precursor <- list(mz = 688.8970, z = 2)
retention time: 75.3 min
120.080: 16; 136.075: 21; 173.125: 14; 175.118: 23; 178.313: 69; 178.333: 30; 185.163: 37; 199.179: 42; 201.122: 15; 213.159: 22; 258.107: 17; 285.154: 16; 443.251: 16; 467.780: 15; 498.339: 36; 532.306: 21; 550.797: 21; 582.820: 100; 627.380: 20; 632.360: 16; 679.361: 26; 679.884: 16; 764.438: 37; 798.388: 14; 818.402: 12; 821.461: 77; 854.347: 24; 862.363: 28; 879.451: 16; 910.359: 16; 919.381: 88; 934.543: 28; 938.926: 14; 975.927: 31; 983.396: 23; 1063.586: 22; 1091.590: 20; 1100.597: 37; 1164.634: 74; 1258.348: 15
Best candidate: LVTELGHEPLLR
Reliability: confident
Runners-up: nothing close
Mods: none; Calculated monoisotopic mass: 1375.7823 Da; Precursor mass error: -2.1 ppm; Share of listed intensity explained: 48%; Cleavages seen: 9 of 11; Observed mass: 1375.779 Da; Termini: one end was not made by the enzyme
Fragment ions: y1 = 175.118 | y4 = 498.339 | y5 = 627.380 | y6 = 764.438 | y7 = 821.461 | y8 = 934.543 | y8²⁺ = 467.780 | y9 = 1063.586 | y10 = 1164.634 | y10²⁺ = 582.820 | y11²⁺ = 632.360 | b2 = 213.159 | b4 = 443.251 | b8 = 879.451 | a2 = 185.163 | precursor-H2O²⁺ = 679.884 | VT internal = 201.122

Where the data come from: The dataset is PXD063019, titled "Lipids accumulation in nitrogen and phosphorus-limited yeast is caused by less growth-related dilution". Species in the dataset: Yarrowia lipolytica and Rhodotorula toruloides. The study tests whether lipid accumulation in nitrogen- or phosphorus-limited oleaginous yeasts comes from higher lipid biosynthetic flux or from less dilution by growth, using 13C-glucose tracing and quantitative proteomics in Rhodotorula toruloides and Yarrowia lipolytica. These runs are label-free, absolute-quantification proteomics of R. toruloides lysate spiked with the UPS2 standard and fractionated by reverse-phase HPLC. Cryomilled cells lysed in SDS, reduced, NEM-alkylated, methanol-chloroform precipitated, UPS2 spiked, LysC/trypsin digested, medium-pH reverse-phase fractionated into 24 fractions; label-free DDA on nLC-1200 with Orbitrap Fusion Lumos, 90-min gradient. Recorded for this sample: strain: IFO0880; material: cells; method: label-free data-dependent acquisition, Orbitrap Fusion Lumos. The proteins had been digested by trypsin. Fragmentation | HCD.